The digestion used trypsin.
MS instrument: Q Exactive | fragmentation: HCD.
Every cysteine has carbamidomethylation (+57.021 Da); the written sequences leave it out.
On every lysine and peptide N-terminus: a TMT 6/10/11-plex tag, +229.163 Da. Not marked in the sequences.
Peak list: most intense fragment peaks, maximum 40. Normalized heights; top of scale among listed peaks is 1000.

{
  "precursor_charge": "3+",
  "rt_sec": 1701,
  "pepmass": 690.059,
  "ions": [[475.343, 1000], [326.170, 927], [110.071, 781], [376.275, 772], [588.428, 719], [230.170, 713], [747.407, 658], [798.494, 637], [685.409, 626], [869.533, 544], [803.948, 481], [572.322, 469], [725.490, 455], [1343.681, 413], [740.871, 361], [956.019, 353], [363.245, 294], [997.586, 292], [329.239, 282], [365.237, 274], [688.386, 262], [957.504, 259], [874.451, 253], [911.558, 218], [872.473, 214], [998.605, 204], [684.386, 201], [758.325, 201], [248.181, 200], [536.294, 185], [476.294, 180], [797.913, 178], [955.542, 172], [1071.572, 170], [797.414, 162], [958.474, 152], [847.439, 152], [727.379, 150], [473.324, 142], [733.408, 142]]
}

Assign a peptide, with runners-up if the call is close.
VQDLLAQCGEHLVK 0.99

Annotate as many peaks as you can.
ion	m/z
y1	376.275
y2	475.343
y3	588.428
y4	725.490
y4++	363.245
y6	911.558
y7	1071.572
y7++	536.294
b1	329.239
b3	572.322
b4	685.409
b5	798.494
b6	869.533
b7	997.586
b10	1343.681
b11++	740.871
b12++	797.414
parent-NH3+++	684.386
Imm-H	110.071
tag ion	230.170
b12++ M+1	797.913

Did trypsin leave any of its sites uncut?
No.